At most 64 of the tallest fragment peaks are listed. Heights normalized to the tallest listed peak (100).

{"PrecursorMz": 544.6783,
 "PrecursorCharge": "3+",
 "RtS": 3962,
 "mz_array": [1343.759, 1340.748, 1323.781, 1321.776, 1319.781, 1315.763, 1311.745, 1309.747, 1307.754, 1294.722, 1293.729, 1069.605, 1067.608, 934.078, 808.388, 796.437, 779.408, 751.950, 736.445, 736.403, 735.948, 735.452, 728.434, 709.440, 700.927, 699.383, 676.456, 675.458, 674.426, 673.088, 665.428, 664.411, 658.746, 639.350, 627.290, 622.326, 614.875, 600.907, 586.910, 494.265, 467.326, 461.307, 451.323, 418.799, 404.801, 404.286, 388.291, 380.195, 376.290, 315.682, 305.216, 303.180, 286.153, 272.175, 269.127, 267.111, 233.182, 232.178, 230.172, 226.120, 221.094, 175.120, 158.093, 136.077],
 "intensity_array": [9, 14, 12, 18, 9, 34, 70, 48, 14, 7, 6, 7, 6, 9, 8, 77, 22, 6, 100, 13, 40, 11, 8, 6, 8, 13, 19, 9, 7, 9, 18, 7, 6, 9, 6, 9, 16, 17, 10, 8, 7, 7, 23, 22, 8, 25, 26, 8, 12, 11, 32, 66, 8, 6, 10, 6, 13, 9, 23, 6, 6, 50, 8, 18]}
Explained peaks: 175.120 -> y1; 303.180 -> y2; 699.383 -> y6; 796.437 -> y7; 614.875 -> y8++; 404.286 -> b1; 418.799 -> b2++; 467.326 -> b3++; 600.907 -> b6++; 665.428 -> b7++; 158.093 -> y1-NH3; 286.153 -> y2-NH3; 779.408 -> y7-NH3; 376.290 -> a1; 494.265 -> internal-PPGLE; 622.326 -> internal-PPGLEQ; 305.216 -> whole tag
Likeliest peptide: (tmtpro)-VK(tmtpro)PPGLEQR (almost certain, 99%)
Chemical formula: C61[13C]14H128N16[15N]4O19 | Theoretical neutral mass: 1631.0016 Da | Explained intensity: 36% | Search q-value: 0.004 | Source protein: Nuclear protein MDM1 (Mdm1, Q9D067) | Order not shown by the fragments: P4-L6

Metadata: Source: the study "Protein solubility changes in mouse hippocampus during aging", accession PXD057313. The sample comes from Mus musculus. The proteins were cleaved with trypsin. Instrument: Orbitrap Exploris 480, HCD.